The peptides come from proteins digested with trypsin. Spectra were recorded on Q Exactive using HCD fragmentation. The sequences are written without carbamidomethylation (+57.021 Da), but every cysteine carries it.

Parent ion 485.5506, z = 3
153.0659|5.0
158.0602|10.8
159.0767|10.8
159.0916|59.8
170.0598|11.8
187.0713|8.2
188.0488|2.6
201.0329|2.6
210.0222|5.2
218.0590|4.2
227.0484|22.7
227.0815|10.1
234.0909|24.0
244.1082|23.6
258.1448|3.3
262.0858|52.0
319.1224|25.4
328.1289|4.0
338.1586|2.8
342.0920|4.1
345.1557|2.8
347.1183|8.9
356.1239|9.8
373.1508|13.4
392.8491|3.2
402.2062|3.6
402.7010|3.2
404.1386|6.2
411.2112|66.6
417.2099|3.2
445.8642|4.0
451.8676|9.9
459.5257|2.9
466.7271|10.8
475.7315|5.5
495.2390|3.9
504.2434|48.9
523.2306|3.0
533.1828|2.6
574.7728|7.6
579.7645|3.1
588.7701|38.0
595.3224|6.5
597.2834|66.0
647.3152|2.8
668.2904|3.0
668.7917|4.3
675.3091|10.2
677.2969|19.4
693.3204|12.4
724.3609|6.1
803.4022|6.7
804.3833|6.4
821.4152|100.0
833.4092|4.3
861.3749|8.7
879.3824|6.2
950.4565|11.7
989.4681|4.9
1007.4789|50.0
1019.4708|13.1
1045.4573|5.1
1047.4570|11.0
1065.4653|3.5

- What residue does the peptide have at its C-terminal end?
  That is lysine (K).

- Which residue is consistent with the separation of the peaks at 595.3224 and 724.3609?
  A gap of 129.0385 fits glutamate (E), residue mass 129.0426.

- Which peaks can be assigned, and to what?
  internal GE-CO	159.0767
imm W	159.0916
internal GE	187.0713
a2	234.0909
internal WG	244.1082
y2-H2O	258.1448
b2	262.0858
internal CW-CO	319.1224
internal CW	347.1183
internal WGE	373.1508
y6-H2O 2+	402.2062
y6-NH3 2+	402.7010
internal CWG	404.1386
y6 2+	411.2112
y10 3+	451.8676
y7-H2O 2+	466.7271
y7 2+	475.7315
y8-H2O 2+	495.2390
y8 2+	504.2434
internal CWGE	533.1828
y9-NH3 2+	588.7701
y4	595.3224
y9 2+	597.2834
y10-H2O 2+	668.2904
y10-NH3 2+	668.7917
internal PERYE	675.3091
y10 2+	677.2969
y5	724.3609
y6-H2O	803.4022
y6-NH3	804.3833
y6	821.4152
y7	950.4565
y8-H2O	989.4681
y8	1007.4789

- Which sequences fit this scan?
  {"TCWGEPERYEK": 0.99}